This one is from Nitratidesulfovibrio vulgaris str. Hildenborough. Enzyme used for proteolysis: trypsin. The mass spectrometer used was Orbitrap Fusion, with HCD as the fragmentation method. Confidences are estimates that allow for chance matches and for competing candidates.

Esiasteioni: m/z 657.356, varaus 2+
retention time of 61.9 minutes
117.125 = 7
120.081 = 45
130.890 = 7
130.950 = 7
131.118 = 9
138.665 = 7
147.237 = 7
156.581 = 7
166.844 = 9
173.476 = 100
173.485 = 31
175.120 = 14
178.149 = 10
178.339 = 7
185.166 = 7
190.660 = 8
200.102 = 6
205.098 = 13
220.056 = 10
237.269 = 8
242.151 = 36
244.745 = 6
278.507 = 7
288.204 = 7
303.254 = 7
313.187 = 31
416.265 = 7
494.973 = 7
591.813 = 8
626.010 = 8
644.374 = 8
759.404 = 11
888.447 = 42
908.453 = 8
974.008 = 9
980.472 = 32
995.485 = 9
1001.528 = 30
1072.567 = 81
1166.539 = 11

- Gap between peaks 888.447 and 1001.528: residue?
  The step is 113.081; leucine or isoleucine (L/I) has residue mass 113.084 and matches it.

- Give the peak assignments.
  m/z 1072.567: y10
m/z 888.447: y8
m/z 242.151: b2
m/z 313.187: b3
m/z 1001.528: y9
m/z 175.120: y1
m/z 759.404: y7
m/z 591.813: y11-H2O^2
m/z 644.374: y6
m/z 288.204: y2
m/z 416.265: y4
m/z 200.102: int QA

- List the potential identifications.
  * LQALEDEVAGLR [high, 99%]

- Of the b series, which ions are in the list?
  b2 and b3.